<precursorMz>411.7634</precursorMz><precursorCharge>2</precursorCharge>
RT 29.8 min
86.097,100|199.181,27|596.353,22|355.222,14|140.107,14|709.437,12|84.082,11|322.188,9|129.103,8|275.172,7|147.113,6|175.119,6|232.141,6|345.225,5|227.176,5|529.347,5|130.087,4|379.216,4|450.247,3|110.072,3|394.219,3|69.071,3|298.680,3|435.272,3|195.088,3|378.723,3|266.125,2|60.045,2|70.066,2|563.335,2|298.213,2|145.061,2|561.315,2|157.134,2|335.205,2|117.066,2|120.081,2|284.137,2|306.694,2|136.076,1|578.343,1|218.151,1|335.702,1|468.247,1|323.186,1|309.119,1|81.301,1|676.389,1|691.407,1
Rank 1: ILK[+56.0262]HGAK
Probability: 0.90
Also possible: none close
Modified residues: propionylation on K3; Chemical formula: C38H67N11O9; Monoisotopic mass: 821.5123 Da; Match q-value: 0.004; Order not shown by the fragments: K3-H4
Annotation: 147.113 y1 +K | 218.151 y2 +A | 275.172 y3 +G | 596.353 y5 +K[+56.0262]H | 298.680 y5^2 | 709.437 y6 +L | 355.222 y6^2 | 227.176 b2 +IL | 129.103 y1-H2O | 130.087 y1-NH3 | 394.219 y4-H2O | 199.181 a2 | 195.088 int HG | 266.125 int HGA | 298.213 int LK[+56.0262] | 322.188 int K[+56.0262]H | 435.272 int LK[+56.0262]H | 450.247 int K[+56.0262]HGA | 84.082 Imm-K-NH3 | 86.097 Imm-L/I | 110.072 Imm-H

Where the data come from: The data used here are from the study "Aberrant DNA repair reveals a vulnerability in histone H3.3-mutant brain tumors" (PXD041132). The sample was sourced from Homo sapiens. Sample details: strain: U2OS; material: cells (histone gel bands from total extract). enzyme=trypsin. The spectra come from Q Exactive HF, and fragmentation was by HCD.